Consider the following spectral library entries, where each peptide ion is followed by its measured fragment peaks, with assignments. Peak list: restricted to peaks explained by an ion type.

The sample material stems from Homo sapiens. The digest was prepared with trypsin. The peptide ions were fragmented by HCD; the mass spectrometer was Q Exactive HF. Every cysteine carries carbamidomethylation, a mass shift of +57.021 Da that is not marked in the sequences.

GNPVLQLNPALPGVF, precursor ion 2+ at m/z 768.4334
120.08 = 47 = imm(F)
166.09 = 14 = y1
172.07 = 9 = b2
254.15 = 74 = int PGV
265.16 = 9 = y2
269.12 = 17 = b3
310.21 = 10 = int PVL
368.19 = 11 = b4
396.22 = 9 = int LNPA
419.23 = 100 = y4
464.25 = 17 = b5-NH3
481.28 = 14 = b5
722.42 = 9 = b7
Estimated confidence: almost certain, 99%

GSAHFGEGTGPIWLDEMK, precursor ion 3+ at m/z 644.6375
110.07 = 41 = imm(H)
120.08 = 60 = imm(F)
127.09 = 15 = int GP-CO
129.10 = 36 = y1-H2O
155.08 = 56 = int GP
159.09 = 69 = imm(W)
183.15 = 59 = int PI-CO
211.14 = 11 = int PI
245.08 = 17 = int DE
278.15 = 35 = y2
353.16 = 11 = b4
376.11 = 12 = int DEM
389.18 = 13 = y3-H2O
407.19 = 12 = y3
472.23 = 18 = a5
500.23 = 18 = b5
522.22 = 42 = y4
635.31 = 37 = y5
686.29 = 17 = b7
821.39 = 100 = y6
883.36 = 12 = b10-H2O
901.38 = 13 = b10
Estimated confidence: almost certain, 99%

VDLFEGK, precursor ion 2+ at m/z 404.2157
120.08 = 24 = imm(F)
129.10 = 20 = y1-H2O
130.09 = 10 = y1-NH3
147.11 = 23 = y1
186.12 = 5 = y2-H2O
187.11 = 100 = a2
201.12 = 7 = int DL-CO
204.13 = 26 = y2
215.10 = 23 = b2
229.12 = 9 = int DL
233.16 = 9 = int LF-CO
261.16 = 5 = int LF
277.12 = 6 = int FE
315.17 = 18 = y3-H2O
333.18 = 13 = y3
334.14 = 2 = int FEG
376.19 = 3 = int DLF
480.25 = 18 = y4
593.33 = 8 = y5
708.36 = 18 = y6
Estimated confidence: almost certain, 99%

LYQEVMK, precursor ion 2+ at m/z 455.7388
101.07 = 9 = imm(Q)
104.05 = 9 = imm(M)
129.10 = 39 = y1-H2O
130.09 = 29 = y1-NH3
136.08 = 100 = imm(Y)
147.11 = 41 = y1
249.16 = 40 = a2
278.15 = 15 = y2
357.18 = 10 = int QEV
377.22 = 14 = y3
421.17 = 13 = int YQE
506.26 = 10 = y4
616.31 = 11 = y5-H2O
617.30 = 20 = y5-NH3
634.32 = 17 = y5
797.39 = 22 = y6
Estimated confidence: almost certain, 99%

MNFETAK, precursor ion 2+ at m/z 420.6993
102.06 = 6 = imm(E)
104.05 = 100 = imm(M)
120.08 = 27 = imm(F)
129.10 = 27 = y1-H2O
130.09 = 18 = y1-NH3
147.11 = 30 = y1
218.10 = 7 = a2
218.15 = 26 = y2
229.06 = 11 = b2-NH3
234.12 = 8 = int NF-CO
246.09 = 17 = b2
249.12 = 5 = int FE-CO
262.12 = 10 = int NF
277.12 = 10 = int FE
319.20 = 41 = y3
360.15 = 6 = int FET-H2O
378.17 = 5 = int FET
391.16 = 6 = int NFE
430.23 = 9 = y4-H2O
448.24 = 16 = y4
492.21 = 3 = int NFET
595.31 = 26 = y5
692.32 = 20 = y6-NH3
709.35 = 24 = y6
Estimated confidence: almost certain, 99%